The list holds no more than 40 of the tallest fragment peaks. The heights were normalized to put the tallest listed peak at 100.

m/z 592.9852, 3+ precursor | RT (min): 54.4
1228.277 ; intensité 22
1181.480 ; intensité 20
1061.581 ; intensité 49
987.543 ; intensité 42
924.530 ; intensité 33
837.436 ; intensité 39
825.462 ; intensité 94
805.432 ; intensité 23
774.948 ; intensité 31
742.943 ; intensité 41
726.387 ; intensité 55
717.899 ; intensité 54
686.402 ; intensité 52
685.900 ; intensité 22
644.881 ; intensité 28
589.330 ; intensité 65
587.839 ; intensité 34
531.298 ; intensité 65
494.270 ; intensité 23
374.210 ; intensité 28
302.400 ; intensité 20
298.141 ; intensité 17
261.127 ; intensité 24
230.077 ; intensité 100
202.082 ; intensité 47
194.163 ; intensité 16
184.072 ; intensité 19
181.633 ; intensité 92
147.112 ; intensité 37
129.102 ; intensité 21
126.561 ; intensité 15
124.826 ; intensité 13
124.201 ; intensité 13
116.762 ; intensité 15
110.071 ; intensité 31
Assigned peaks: 110.071 is imm(H), 129.102 is y1-H2O+, 147.112 is y1+, 202.082 is a2+, 230.077 is b2+, 261.127 is IM[Oxidation] internal, 374.210 is IM[Oxidation]L internal, 531.298 is y10++, 587.839 is y11++, 589.330 is y6+, 685.900 is y13-CH4SO++, 717.899 is y13++, 726.387 is y7+, 825.462 is y8+, 924.530 is y9+, 1061.581 is y10+
Ranking:
#1 NDIM[Oxidation]LIHVVHGQGSIK - almost certain
Modified residues: oxidation on M4
Precursor error: -0.8 ppm
Bond coverage: 9 of 15
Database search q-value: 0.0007
Protein match: ATP synthase protein YMF19 (YMF19, P93303)
Location: 143-158
Precursor neutral mass: 1775.934 Da

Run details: Sample: Arabidopsis thaliana. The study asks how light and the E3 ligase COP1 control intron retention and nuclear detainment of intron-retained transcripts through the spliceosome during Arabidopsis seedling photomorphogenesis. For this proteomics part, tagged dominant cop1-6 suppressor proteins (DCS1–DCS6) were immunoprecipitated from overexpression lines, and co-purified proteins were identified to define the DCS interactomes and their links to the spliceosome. Sample details: genotype: DCS3 overexpression (HA tag); treatment: immunoprecipitation bait DCS3 (HA tag). The proteins had been digested by trypsin. The instrument in this experiment was Orbitrap Fusion; ions were fragmented by HCD.